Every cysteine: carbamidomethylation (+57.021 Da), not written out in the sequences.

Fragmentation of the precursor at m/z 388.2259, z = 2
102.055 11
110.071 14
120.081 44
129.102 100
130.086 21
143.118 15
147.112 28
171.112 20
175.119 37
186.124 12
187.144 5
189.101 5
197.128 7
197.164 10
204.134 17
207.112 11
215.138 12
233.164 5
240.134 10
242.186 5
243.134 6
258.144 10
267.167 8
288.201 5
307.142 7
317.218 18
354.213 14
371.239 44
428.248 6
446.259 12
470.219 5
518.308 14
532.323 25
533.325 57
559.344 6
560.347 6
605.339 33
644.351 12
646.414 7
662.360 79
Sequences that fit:
1. LGSFPVR (0.99)
Modifications: none; Share of listed intensity explained: 45%; Backbone bonds with an ion: 5 of 6; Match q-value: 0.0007; Source protein: Nuclear pore complex protein Nup133 (NUP133, Q8WUM0); Protein's organism: Homo sapiens; Observed mass: 774.437 Da; Residues whose order the peaks leave open: P5-V6
Fragment ions:
102.055 11 ?
110.071 14 ?
120.081 44 F immonium
129.102 100 ?
130.086 21 ?
143.118 15 a2
147.112 28 ?
171.112 20 b2
175.119 37 y1
186.124 12 ?
187.144 5 ?
189.101 5 ?
197.128 7 internal PV
197.164 10 ?
204.134 17 ?
207.112 11 ?
215.138 12 ?
233.164 5 ?
240.134 10 b3-18
242.186 5 ?
243.134 6 ?
258.144 10 b3
267.167 8 ?
288.201 5 ?
307.142 7 ?
317.218 18 ?
354.213 14 y3-17
371.239 44 y3
428.248 6 ?
446.259 12 ?
470.219 5 ?
518.308 14 y4
532.323 25 ?
533.325 57 ?
559.344 6 ?
560.347 6 ?
605.339 33 y5
644.351 12 y6-18
646.414 7 ?
662.360 79 y6

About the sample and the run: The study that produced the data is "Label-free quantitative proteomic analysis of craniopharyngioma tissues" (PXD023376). Source species: Homo sapiens. Sample conditions: material: tumor tissue; clinical group: papillary craniopharyngioma. The proteins underwent trypsin digestion. The instrument in this experiment was Q Exactive Plus; ions were fragmented by HCD.